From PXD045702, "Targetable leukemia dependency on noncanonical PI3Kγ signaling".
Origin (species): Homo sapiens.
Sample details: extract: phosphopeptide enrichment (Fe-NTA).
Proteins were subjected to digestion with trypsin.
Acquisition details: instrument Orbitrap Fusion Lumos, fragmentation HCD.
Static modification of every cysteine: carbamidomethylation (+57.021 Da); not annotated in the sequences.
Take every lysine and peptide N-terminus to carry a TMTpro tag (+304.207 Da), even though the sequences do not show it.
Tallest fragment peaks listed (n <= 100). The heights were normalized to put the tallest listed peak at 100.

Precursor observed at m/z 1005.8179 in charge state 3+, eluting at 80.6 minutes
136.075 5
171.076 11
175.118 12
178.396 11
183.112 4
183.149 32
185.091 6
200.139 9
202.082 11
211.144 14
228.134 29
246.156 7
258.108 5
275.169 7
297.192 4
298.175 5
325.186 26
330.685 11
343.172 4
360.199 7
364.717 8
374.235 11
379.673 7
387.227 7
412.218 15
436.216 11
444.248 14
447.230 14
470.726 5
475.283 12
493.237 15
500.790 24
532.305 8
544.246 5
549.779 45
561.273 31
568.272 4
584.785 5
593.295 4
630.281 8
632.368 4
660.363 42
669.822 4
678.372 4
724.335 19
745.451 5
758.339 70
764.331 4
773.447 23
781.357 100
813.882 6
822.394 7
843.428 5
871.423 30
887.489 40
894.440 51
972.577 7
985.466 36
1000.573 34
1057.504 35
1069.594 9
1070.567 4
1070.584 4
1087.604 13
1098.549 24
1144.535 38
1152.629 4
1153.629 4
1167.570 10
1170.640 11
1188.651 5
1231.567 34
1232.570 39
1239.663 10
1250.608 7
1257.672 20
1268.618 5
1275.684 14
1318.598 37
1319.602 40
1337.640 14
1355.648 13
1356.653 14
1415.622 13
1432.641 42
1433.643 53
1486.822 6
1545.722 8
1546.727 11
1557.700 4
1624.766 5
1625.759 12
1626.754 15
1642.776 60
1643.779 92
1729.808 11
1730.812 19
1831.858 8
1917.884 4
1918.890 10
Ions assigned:
y1: 175.118
y2: 246.156
y3: 360.199
y4: 447.230
y5: 561.273
y6: 724.335
y7: 781.357
y8: 894.440
y9: 1057.504
y10: 1144.535
y11: 1231.567
y12: 1318.598
y13: 1432.641
y14: 1545.722
y15: 1642.776
y16: 1729.808
y18: 1917.884
b3: 630.281
b4: 758.339
b5: 871.423
b6: 985.466
b7: 1098.549
y3-17: 343.172
y5-17: 544.246
y7-17: 764.331
y13-17: 1415.622
y15-18: 1624.766
y15-17: 1625.759
b2-98: 475.283
b3-98: 532.305
b4-98: 660.363
b5-98: 773.447
b6-98: 887.489
b7-98: 1000.573
b8-98: 1087.604
b8-18: 1167.570
b9-98: 1188.651
b9-18: 1268.618
b10-98: 1275.684
b10-18: 1355.648
a5: 843.428
internal PI-28: 183.149
internal SP: 185.091
internal LN-28: 200.139
internal NS: 202.082
internal PI: 211.144
internal LN: 228.134
internal SPI: 298.175
internal PIN: 325.186
internal SPIN: 412.218
immonium Y: 136.075
y11 iso1: 1232.570
y12 iso1: 1319.602
b10-18 iso1: 1356.653
y13 iso1: 1433.643
y14 iso1: 1546.727
y15-17 iso1: 1626.754
y15 iso1: 1643.779
y16 iso1: 1730.812
Best match: S[Phospho]TGQLNLSTSPINSSSYLGYNSNAR (0.90) or ST[Phospho]GQLNLSTSPINSSSYLGYNSNAR (0.05)
Modifications: phosphorylation on S1; Molecular formula: C118[13C]7H201N34[15N]2O48P; Source protein: Protein furry homolog-like (FRYL, O94915); Protein's organism: Homo sapiens; Measured neutral mass: 3014.432 Da; Stretches of unproven order: S1-G3, S8-T9